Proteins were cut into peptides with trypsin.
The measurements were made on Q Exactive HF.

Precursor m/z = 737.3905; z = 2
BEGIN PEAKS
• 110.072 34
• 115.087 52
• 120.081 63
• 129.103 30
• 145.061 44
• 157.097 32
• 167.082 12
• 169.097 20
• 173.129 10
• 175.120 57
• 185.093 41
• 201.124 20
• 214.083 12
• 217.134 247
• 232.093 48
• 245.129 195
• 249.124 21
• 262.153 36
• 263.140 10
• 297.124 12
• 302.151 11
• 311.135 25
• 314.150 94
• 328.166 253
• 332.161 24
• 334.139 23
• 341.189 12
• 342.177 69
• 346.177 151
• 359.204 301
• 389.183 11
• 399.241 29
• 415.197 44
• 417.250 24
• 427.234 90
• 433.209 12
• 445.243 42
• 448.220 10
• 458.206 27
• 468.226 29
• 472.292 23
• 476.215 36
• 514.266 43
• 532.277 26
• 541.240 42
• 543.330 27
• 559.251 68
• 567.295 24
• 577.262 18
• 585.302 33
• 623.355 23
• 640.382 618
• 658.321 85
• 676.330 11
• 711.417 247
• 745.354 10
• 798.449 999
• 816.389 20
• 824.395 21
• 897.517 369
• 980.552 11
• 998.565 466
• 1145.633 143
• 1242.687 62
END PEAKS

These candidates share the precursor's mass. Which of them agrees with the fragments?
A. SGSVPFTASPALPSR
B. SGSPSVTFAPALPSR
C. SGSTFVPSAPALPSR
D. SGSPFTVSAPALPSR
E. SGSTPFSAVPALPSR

D
b and y ions matched in the spectrum: 11 for A, 11 for B, 12 for C, 17 for D and 11 for E.

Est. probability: 0.99
What each peak is:
ion	m/z
y_8+	798.449
y_6+	640.382
y_10+	998.565
y_9+	897.517
y_3+	359.204
int PFT-H2O	328.166
int PF-CO	217.134
y_7+	711.417
int PF	245.129
int PFT	346.177
y_11+	1145.633
int SPF-H2O	314.150
b_7-H2O+	658.321
y_3-NH3+	342.177
b_6-H2O+	559.251
Imm-F	120.081
y_12+	1242.687
y_1+	175.120
b_3+	232.093
b_2+	145.061
int PFTV	445.243
int SP	185.093
y_2+	262.153
b_5+	476.215
int SP-CO	157.097
b_5-H2O+	458.206
y_5+	543.330
int PFTVS	532.277
b_4-H2O+	311.135
int SPF	332.161
y_4+	472.292
y_6-NH3+	623.355
int FT	249.124
int TV	201.124
b_9-H2O+	816.389
int AP	169.097
b_6+	577.262
int SP-H2O	167.082
int SPFT	433.209
b_3-H2O+	214.083
y_10-H2O+	980.552
int GSPF	389.183
b_7+	676.330
a_5+	448.220
int TV-CO	173.129
b_8-H2O+	745.354